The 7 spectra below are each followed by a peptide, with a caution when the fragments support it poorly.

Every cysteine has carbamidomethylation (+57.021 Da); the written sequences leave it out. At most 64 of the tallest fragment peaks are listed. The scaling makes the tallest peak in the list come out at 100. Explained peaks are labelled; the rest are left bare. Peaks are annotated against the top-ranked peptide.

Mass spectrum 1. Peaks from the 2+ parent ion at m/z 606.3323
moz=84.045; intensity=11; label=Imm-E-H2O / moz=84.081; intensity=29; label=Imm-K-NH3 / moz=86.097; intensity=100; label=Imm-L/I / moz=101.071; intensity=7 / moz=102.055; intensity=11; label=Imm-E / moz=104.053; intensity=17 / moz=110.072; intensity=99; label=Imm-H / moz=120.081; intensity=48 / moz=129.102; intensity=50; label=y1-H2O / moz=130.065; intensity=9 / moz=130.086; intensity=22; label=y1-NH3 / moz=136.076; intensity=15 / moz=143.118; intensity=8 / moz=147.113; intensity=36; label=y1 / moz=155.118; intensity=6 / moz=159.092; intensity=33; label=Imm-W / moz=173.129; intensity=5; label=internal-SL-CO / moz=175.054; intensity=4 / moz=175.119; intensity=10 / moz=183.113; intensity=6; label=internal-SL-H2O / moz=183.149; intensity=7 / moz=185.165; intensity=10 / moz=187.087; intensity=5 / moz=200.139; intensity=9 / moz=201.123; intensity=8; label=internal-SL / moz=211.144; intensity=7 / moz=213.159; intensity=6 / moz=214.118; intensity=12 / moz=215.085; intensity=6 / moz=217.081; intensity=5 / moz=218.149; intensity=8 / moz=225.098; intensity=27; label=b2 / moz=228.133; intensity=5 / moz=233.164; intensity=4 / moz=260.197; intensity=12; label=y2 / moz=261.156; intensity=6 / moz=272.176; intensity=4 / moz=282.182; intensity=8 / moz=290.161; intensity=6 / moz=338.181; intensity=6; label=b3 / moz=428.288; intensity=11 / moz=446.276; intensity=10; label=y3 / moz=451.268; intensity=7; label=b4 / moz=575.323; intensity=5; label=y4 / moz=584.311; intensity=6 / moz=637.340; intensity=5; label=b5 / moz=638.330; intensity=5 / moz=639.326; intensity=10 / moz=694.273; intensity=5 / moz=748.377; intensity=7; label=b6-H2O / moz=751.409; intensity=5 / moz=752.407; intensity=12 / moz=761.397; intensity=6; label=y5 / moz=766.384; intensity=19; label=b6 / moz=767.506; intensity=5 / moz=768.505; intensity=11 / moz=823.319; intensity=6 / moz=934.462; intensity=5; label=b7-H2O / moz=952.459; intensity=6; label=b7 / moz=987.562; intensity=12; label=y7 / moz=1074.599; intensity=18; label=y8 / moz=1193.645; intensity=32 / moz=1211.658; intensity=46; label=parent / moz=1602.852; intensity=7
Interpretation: HSLLWEWIK [0.99]
Mass error: +0.1 ppm

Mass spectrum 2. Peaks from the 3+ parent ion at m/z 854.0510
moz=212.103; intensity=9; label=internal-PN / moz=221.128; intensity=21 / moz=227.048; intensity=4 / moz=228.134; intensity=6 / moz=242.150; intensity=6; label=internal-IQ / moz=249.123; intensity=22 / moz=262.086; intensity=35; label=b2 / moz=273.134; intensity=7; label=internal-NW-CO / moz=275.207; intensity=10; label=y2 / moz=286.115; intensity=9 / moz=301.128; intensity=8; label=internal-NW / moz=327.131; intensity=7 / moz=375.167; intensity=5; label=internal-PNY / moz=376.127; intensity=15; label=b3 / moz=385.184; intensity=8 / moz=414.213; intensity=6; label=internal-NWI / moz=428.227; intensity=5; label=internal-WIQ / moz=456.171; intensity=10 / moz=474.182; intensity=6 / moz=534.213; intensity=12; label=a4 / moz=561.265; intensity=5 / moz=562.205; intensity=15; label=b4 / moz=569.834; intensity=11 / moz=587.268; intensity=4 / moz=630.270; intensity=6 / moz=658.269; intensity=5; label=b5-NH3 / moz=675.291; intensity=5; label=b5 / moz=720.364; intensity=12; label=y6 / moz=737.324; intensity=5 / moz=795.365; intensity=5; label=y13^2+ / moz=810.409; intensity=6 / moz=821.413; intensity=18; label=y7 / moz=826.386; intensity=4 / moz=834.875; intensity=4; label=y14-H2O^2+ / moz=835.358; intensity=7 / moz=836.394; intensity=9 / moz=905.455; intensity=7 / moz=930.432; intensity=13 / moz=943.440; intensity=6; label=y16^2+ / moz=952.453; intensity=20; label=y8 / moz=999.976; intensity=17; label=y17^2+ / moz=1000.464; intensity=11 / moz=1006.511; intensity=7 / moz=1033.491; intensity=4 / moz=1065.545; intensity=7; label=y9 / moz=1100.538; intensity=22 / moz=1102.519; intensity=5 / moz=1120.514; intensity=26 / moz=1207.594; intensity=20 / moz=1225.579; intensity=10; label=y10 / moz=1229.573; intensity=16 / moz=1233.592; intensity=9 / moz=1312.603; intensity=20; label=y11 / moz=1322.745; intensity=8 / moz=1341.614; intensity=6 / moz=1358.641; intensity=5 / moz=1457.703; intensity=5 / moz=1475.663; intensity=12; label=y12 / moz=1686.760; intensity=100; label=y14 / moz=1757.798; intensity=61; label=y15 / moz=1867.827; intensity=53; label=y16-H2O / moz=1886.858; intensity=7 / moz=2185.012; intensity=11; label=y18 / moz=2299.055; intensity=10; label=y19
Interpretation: TCNWIQAPNYSCLMTGSWDKK [0.99]
Mass error: -1.3 ppm
Protein: mRNA export factor (NEMVEDRAFT_v1g199227, A7RMB7)

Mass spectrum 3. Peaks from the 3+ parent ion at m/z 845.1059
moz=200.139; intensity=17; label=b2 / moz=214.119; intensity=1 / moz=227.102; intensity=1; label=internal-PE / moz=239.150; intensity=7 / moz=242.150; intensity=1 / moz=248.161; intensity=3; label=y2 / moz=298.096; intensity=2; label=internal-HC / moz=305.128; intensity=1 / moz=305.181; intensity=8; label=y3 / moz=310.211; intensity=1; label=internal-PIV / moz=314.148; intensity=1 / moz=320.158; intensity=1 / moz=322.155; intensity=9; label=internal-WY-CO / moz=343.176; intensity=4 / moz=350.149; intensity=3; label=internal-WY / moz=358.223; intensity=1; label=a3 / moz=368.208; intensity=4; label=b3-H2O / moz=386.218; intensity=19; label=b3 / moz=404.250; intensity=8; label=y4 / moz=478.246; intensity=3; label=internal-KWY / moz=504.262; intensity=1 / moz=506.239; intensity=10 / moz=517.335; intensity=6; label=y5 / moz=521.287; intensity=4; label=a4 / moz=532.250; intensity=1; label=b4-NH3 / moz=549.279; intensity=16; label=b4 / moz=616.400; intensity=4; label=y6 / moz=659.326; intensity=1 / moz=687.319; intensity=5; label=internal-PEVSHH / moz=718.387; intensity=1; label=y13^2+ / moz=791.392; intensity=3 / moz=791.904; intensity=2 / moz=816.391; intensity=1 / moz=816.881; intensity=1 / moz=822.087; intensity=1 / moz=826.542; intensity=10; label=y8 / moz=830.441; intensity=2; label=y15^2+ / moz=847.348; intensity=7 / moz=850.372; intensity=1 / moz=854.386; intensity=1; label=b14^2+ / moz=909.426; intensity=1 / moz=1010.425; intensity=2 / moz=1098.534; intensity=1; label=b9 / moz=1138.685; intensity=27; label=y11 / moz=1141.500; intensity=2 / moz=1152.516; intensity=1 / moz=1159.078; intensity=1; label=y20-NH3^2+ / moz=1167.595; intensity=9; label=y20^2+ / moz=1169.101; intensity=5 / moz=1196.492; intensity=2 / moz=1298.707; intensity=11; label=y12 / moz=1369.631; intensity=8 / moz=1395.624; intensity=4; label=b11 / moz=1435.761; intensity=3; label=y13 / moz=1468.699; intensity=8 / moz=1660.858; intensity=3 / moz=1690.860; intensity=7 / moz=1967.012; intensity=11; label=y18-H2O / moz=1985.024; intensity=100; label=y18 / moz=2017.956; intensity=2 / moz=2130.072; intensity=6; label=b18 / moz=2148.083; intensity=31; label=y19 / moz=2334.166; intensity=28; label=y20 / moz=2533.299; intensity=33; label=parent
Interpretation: AKWYPEVSHHCPNTPIVLVGTK [0.99]
Mass error: +0.4 ppm
Protein: Ras-related C3 botulinum toxin substrate 1 (NEMVEDRAFT_v1g244319, A7SCK6)

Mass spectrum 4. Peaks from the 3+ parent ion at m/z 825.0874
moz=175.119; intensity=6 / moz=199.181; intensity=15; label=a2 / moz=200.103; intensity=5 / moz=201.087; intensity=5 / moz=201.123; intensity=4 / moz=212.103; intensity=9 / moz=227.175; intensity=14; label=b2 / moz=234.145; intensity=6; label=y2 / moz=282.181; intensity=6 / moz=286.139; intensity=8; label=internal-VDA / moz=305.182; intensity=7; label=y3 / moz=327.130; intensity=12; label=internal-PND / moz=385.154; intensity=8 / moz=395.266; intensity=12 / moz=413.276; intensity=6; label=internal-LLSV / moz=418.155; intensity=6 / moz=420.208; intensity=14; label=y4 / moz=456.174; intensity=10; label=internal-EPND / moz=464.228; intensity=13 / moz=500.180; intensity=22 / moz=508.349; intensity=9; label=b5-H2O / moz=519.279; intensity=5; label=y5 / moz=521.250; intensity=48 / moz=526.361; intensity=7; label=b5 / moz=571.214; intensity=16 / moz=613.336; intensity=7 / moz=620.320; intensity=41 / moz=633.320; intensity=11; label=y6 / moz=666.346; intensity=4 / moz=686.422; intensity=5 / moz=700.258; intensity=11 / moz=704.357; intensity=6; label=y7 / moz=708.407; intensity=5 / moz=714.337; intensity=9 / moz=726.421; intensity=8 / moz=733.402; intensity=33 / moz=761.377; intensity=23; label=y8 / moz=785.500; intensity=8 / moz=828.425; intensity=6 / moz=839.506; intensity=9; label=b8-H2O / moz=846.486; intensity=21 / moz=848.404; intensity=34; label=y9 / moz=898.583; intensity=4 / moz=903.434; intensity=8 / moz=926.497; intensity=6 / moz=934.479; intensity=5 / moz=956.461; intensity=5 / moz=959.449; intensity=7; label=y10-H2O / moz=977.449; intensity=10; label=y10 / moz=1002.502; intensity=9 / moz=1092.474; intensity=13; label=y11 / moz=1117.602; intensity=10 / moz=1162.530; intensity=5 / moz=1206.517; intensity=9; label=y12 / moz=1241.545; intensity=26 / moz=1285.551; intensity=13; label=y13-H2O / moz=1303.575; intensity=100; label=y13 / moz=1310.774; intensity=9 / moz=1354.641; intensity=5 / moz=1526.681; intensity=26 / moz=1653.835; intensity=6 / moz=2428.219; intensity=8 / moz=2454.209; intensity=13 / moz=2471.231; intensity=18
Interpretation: ILLSVISMLAEPNDESGANVDASK [0.99]
Mass error: -0.6 ppm
Protein: Ubiquitin-conjugating enzyme E2 G2 (NEMVEDRAFT_v1g178088, A7RHV4)

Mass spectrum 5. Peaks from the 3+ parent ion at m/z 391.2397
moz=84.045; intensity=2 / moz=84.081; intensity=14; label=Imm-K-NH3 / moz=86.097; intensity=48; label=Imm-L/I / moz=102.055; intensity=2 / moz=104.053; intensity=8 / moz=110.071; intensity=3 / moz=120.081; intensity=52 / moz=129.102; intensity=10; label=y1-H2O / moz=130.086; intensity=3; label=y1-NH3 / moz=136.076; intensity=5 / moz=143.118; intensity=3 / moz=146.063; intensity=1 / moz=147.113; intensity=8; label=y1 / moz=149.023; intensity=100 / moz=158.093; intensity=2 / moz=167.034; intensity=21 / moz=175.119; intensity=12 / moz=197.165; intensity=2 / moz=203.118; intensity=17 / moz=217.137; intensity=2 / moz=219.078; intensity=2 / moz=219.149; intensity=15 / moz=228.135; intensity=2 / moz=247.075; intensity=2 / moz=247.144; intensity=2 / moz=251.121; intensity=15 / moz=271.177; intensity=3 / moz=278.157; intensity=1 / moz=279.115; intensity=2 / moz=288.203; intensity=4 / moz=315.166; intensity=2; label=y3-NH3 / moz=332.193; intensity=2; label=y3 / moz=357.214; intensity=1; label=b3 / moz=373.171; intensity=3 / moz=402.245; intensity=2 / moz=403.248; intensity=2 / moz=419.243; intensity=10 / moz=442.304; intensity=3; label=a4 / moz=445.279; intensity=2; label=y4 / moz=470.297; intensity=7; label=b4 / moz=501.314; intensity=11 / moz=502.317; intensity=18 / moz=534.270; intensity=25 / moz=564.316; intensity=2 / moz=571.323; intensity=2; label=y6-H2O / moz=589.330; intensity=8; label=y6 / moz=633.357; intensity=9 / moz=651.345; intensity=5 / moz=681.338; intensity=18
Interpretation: KLDIIGSLNAK [0.99]
Mass error: +0.0 ppm
Protein: WASH complex subunit 4 (NEMVEDRAFT_v1g182990, A7RX82)

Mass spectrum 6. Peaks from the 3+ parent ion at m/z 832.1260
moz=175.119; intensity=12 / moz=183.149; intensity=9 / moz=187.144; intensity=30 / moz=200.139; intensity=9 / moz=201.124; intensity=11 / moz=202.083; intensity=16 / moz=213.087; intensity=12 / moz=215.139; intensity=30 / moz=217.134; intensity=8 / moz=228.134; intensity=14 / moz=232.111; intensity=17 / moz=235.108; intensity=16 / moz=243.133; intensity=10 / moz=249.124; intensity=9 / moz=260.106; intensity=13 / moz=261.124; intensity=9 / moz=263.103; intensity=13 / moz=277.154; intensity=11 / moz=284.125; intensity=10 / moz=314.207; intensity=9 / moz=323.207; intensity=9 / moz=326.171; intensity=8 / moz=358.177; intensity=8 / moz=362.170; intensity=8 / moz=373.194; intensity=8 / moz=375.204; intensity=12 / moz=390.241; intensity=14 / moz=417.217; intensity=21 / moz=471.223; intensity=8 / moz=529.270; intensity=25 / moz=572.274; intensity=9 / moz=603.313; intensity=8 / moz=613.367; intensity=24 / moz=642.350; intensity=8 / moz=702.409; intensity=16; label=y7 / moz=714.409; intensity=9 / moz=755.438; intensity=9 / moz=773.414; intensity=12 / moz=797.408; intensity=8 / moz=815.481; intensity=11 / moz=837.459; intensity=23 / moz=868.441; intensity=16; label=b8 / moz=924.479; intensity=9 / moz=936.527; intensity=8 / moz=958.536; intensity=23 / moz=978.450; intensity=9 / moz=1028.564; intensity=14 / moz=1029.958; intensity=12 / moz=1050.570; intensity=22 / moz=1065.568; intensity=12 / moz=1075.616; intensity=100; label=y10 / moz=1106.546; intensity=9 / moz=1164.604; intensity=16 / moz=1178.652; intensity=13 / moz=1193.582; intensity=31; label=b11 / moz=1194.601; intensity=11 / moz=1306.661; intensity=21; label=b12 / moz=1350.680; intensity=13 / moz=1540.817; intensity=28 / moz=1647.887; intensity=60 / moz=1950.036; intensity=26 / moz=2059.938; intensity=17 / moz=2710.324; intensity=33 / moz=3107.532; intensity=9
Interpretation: IGEDPKDIPNNLLPYITQVAVGK [0.60] or something else [0.40]

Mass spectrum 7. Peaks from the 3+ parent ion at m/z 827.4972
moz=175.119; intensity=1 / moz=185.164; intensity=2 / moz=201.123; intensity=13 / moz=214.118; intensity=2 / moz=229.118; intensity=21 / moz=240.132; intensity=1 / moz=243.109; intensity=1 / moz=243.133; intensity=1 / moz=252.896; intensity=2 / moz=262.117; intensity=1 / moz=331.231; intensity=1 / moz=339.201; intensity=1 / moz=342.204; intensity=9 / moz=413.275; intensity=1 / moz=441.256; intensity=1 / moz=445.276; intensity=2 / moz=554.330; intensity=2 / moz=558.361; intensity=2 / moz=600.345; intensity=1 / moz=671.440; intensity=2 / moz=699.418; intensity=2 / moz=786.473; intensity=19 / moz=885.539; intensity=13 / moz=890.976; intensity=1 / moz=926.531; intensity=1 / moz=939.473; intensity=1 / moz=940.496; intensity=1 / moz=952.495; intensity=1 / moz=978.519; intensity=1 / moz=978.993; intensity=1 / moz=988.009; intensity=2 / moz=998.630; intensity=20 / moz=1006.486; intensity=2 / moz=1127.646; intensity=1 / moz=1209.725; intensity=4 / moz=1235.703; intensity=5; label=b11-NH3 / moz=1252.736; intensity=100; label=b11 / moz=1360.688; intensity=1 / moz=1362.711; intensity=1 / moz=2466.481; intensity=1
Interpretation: RLKFIHETGVAM[+15.9949]IIGVVVGALIK [0.60] or something else [0.40]

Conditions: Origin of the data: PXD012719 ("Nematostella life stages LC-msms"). Biological source: Nematostella vectensis. The peptides result from digestion with trypsin. Instrument of acquisition: Q Exactive. Peaks come from MaxQuant's processed lists, in which most multiply charged fragments are given as 1+.